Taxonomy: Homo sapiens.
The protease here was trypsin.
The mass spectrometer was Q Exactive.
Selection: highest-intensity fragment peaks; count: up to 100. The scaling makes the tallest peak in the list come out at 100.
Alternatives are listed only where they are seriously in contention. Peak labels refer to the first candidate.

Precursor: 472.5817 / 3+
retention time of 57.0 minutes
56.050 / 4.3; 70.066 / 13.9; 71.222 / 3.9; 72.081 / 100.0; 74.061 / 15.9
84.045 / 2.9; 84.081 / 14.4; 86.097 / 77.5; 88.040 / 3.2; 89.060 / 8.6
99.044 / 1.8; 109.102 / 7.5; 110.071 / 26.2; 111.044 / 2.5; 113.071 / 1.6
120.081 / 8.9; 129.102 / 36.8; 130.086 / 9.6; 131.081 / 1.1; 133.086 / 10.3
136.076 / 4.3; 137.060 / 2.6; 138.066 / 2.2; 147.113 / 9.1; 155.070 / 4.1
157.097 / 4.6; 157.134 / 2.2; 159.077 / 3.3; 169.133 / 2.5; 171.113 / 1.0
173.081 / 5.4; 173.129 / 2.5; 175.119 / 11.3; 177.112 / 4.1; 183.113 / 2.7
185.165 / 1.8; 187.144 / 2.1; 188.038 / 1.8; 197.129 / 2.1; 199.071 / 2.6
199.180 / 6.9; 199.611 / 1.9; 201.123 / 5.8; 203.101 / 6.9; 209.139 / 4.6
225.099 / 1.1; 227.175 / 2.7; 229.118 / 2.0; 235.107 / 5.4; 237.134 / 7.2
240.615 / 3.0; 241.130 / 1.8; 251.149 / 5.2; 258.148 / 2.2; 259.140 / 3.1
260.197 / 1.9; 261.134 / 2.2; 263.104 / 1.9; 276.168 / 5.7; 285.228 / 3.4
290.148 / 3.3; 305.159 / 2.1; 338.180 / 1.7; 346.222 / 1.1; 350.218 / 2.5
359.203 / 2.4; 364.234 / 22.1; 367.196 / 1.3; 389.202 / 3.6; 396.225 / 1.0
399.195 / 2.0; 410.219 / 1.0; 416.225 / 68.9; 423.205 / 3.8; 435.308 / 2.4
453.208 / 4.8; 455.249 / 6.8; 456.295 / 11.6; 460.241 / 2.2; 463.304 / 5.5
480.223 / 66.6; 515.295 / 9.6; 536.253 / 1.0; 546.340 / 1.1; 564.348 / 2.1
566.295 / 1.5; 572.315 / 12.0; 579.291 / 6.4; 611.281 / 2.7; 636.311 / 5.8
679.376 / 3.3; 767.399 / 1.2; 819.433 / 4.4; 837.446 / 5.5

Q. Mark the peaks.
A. 175.12 is y1; 276.17 is y2; 423.21 is y3; 480.22 is y4; 240.62 is y4++; 579.29 is y5; 290.15 is y5++; 636.31 is y6; 227.18 is b2; 364.23 is b3; 463.30 is b4; 564.35 is b5; 679.38 is b6; 837.45 is b8; 259.14 is y2-NH3; 359.20 is y3-CH4SO; 203.10 is y3-H2O++; 416.23 is y4-CH4SO; 515.30 is y5-CH4SO; 258.15 is y5-CH4SO++; 572.32 is y6-CH4SO; 346.22 is b3-H2O; 546.34 is b5-H2O; 819.43 is b8-H2O; 410.22 is b8-H2O++; 199.18 is a2; 435.31 is a4; 129.10 is internal GV-CO; 131.08 is internal TG-CO; 157.10 is internal GV; 159.08 is internal TG; 173.13 is internal VT-CO; 183.11 is internal VT-H2O; 201.12 is internal VT; 209.14 is internal HV-CO; 237.13 is internal HV; 251.15 is internal LH; 338.18 is internal HVT; 350.22 is internal LHV; 453.21 is internal HVTD; 72.08 is imm. V; 74.06 is imm. T; 86.10 is imm. L/I; 88.04 is imm. D; 110.07 is imm. H

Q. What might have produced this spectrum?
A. LLHVTDTGVGM(ox)TR (secure)

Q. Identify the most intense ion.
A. The identity of the m/z 72.081 peak is imm. V: the immonium ion of valine.

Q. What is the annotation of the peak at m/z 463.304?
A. The peak at m/z 463.304 comes from b4, that is, the first 4 residues (LLHV), charge 1+.

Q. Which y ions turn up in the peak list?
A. y1, y2, y3, y4, y5 and y6.